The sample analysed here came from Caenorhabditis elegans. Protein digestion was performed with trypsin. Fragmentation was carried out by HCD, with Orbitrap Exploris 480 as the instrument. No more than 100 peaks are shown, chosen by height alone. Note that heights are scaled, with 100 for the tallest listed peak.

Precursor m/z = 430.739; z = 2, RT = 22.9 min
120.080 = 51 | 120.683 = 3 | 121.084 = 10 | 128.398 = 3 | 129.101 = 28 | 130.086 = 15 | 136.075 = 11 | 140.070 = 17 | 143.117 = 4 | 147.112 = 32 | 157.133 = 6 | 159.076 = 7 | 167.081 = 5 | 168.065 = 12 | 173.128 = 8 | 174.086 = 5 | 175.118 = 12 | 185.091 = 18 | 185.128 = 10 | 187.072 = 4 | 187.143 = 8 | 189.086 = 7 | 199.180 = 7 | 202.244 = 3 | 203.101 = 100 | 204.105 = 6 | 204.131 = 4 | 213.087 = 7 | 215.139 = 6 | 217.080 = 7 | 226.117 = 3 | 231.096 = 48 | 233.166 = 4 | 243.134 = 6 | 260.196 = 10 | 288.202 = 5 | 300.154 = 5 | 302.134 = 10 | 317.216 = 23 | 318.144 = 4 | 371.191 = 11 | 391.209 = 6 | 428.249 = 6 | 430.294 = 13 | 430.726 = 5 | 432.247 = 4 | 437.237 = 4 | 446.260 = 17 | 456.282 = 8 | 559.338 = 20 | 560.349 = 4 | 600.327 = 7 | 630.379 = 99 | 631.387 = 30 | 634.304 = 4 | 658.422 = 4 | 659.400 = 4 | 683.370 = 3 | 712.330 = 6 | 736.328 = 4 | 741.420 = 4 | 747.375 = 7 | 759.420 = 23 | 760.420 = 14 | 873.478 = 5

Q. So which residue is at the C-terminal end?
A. K, lysine.

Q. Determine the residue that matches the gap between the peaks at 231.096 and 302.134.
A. They sit 71.038 apart, and that matches alanine (A) (residue mass 71.037).

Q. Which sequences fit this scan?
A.
- TEALEGLK	confident

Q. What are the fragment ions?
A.
129.101	y1-H2O
130.086	y1-NH3
147.112	y1
157.133	internal AL-CO
159.076	internal EG-CO
185.128	internal AL
187.072	internal EG
203.101	a2
204.105	a2 isotope
213.087	b2-H2O
215.139	internal LE-CO
231.096	b2
243.134	internal LE
260.196	y2
300.154	internal LEG
302.134	b3
317.216	y3
371.191	internal ALEG
428.249	y4-H2O
446.260	y4
559.338	y5
630.379	y6
631.387	y6 isotope
759.420	y7
760.420	y7 isotope

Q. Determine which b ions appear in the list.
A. b2 and b3.